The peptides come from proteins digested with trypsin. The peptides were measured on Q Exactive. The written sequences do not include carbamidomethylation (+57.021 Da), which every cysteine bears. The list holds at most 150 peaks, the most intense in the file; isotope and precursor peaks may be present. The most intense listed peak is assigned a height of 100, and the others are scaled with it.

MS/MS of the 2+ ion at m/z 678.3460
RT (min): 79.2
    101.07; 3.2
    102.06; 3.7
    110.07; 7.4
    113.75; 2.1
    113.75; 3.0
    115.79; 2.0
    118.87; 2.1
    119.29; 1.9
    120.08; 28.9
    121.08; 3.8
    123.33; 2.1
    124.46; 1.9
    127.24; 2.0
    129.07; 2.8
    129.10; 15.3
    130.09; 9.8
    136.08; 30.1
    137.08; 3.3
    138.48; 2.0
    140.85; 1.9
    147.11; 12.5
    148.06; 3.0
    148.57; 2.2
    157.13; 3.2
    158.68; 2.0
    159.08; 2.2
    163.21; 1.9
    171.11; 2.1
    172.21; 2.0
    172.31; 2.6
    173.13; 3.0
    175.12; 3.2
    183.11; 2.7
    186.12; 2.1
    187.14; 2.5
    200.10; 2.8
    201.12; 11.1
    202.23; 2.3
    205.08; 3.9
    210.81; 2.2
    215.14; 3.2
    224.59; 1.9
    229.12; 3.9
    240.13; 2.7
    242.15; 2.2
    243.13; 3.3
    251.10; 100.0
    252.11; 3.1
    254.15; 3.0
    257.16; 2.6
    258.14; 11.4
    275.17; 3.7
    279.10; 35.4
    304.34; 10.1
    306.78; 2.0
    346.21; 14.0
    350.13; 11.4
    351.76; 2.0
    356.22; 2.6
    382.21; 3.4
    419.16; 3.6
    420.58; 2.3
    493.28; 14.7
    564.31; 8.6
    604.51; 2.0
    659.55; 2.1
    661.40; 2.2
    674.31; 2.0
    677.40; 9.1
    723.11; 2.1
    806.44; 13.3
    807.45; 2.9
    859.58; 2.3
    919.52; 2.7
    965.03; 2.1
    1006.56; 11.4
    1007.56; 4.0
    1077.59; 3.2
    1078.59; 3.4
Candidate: DYASLELAFAQK (99%)
Mods: none
Formula: C62H94N14O20
Precursor mass error: +0.4 ppm
Explained intensity: 76%
Bond coverage: 9 of 11
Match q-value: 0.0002
Order not shown by the fragments: D1-Y2, E6-L7
Peak assignments: imm(Q) = 101.07, imm(E) = 102.06, imm(F) = 120.08, imm(F) isotope = 121.08, y1-H2O = 129.10, y1-NH3 = 130.09, imm(Y) = 136.08, imm(Y) isotope = 137.08, y1 = 147.11, internal AS = 159.08, internal SL-CO = 173.13, internal SL-H2O = 183.11, internal AQ = 200.10, internal SL = 201.12, internal LE-CO = 215.14, internal LE = 243.13, a2 = 251.10, a2 isotope = 252.11, y2-H2O = 257.16, y2-NH3 = 258.14, y2 = 275.17, b2 = 279.10, y3 = 346.21, b3 = 350.13, internal LEL = 356.22, b4-H2O = 419.16, y4 = 493.28, y5 = 564.31, y7 = 806.44, y7 isotope = 807.45, y8 = 919.52, y9 = 1006.56, y9 isotope = 1007.56, y10 = 1077.59, y10 isotope = 1078.59